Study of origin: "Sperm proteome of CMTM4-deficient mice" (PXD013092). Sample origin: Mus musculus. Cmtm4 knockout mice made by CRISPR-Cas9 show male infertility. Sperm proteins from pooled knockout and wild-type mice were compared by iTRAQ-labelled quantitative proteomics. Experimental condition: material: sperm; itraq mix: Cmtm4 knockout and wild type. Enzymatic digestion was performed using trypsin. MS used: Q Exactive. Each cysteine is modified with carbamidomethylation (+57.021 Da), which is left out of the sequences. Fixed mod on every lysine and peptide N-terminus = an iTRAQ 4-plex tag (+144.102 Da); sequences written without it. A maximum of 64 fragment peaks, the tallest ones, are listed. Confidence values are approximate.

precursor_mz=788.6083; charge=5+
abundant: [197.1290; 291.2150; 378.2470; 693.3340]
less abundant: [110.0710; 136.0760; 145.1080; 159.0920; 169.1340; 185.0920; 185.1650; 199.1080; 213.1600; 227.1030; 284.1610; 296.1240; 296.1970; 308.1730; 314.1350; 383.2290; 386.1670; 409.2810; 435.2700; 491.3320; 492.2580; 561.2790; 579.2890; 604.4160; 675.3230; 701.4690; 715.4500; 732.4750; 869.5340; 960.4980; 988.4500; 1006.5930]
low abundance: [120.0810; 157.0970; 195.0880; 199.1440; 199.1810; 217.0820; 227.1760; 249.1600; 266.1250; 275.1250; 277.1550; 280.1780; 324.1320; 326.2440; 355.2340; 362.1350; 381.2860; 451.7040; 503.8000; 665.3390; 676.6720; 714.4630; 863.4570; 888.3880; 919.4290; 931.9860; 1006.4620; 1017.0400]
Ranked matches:
1. YPSSNPESPVVILYSEIGHEEFSNIHHQLISK: 0.99
PTMs: only the fixed ones; Theoretical neutral mass: 3938.0094 Da; Bond coverage: 17 of 31; Observed mass: 3938.005 Da
Fragment ions:
291.22,y1
378.25,y2
491.33,y3
604.42,y4
732.48,y5
869.53,y6
435.27,y6^2
1006.59,y7
503.80,y7^2
863.46,y13^2
931.99,y14^2
960.50,y15^2
1017.04,y16^2
308.17,b1
492.26,b3
579.29,b4
693.33,b5
919.43,b7
1006.46,b8
714.46,y5-H2O
715.45,y5-NH3
561.28,b4-H2O
675.32,b5-H2O
988.45,b8-H2O
280.18,a1
665.34,a5
157.10,internal PS-CO
169.13,internal PV-CO
185.09,internal PS
185.17,internal VI-CO
195.09,internal GH
197.13,internal PV
199.11,internal PE-CO
199.14,internal VV
199.18,internal IL-CO
213.16,internal VI
217.08,internal ES
227.10,internal PE
227.18,internal IL
249.16,internal LY-CO
266.13,internal HQ
275.13,internal HH
277.16,internal LY
284.16,internal SPV
296.12,internal PES-H2O
296.20,internal PVV
314.14,internal PES
324.13,internal GHE
326.24,internal VIL
355.23,internal QLI
383.23,internal SPVV
386.17,internal PSSN
409.28,internal PVVI
110.07,immonium H
120.08,immonium F
136.08,immonium Y
145.11,intact tag